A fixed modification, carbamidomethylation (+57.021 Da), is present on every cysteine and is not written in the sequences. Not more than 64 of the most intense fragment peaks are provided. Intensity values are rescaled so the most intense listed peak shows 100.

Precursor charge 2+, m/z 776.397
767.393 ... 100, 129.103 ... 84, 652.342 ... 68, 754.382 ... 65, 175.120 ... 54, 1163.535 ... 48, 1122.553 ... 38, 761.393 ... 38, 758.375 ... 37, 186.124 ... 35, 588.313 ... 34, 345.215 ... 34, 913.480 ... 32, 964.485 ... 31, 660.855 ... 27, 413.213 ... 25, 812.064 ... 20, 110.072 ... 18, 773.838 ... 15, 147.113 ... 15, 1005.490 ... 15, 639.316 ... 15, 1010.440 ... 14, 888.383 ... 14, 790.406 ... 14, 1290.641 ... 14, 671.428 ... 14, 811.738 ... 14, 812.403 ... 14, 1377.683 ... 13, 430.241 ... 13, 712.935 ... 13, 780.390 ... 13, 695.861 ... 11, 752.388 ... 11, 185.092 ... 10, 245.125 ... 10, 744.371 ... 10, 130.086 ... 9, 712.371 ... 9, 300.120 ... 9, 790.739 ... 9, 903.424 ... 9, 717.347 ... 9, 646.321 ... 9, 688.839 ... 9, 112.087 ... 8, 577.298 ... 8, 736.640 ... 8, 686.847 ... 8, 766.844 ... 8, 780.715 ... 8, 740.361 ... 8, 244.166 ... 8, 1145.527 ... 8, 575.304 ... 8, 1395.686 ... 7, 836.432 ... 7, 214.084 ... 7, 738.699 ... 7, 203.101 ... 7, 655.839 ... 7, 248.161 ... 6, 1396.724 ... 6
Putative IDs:
- GSSPGPRPVEGTPASR (very likely)
Chemical formula: C64H106N22O23
Theoretical neutral mass: 1550.7801 Da
Backbone bonds with an ion: 7 of 15
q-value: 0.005
Organism: Homo sapiens
Observed mass: 1550.779 Da
Fragment assignments:
R-NH3 immonium	112.087
y1	175.120
int. SP	185.092
b3-H2O	214.084
y2-NH3	245.125
y4-NH3	413.213
y4	430.241
y11-NH3²⁺	575.304
y6	588.313
b7	639.316
y13-NH3²⁺	652.342
y13²⁺	660.855
y14-NH3²⁺	695.861
y7	717.347
parent-H2O²⁺	767.393
y9	913.480
b10	964.485
b12	1122.553
b14	1290.641
b15	1377.683

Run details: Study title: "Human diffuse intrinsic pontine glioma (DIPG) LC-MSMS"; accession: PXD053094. Organism of origin: Homo sapiens. Experimental condition: material: anti-Flag immunoprecipitate from whole-cell lysate; extract: Flag affinity pull-down, SDS-PAGE gel bands. Digestion enzyme: trypsin. Peptides were fragmented with HCD and the spectra were recorded on Q Exactive HF.